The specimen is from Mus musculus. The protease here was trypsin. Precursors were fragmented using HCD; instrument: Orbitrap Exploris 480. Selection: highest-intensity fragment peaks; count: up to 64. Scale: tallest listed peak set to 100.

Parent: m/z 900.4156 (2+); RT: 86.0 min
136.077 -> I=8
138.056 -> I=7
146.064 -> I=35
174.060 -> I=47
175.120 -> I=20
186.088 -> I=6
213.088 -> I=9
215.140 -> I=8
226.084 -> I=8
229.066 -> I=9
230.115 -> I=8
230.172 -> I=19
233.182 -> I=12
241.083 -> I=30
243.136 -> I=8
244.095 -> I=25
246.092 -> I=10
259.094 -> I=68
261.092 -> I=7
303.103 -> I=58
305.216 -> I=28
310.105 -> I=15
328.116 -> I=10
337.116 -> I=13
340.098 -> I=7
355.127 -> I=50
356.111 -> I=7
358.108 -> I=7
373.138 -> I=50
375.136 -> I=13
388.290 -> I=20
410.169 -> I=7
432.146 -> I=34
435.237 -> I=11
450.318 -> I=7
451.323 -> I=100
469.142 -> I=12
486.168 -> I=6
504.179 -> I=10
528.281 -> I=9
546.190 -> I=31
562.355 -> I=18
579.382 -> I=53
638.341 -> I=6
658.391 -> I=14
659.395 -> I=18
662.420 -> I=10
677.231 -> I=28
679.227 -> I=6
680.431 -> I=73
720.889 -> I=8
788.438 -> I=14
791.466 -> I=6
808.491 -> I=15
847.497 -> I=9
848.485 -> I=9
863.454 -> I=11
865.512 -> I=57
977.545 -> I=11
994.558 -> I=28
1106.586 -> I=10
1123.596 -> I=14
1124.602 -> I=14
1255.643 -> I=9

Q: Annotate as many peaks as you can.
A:
a1 146.064
b1 174.060
internal GQ 186.088
internal EN-H2O 226.084
internal QT 230.115
internal EE-H2O 241.083
internal EN 244.095
internal NM 246.092
internal EE 259.094
internal ME 261.092
b2 303.103
whole tag 305.216
internal EEN-H2O 355.127
internal EEN 373.138
internal ENM 375.136
b3 432.146
y1 451.323
internal EENM 504.179
b4 546.190
y2-NH3 562.355
y2 579.382
y3-H2O 662.420
b5 677.231
y3 680.431
y4-NH3 791.466
y4 808.491
y5-H2O 847.497
y5-NH3 848.485
y5 865.512
y6 994.558
y7 1123.596
y7 13C 1124.602

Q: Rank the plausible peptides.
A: {"[+42.0106]-MEENMEEGQTQK[+304.2071]": "high, 99%"}

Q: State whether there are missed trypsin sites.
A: There are none.

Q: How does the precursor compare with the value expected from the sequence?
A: Theoretical m/z = 900.4092, thus error = +7.1 ppm.

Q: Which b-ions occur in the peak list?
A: b1, b2, b3, b4 and b5.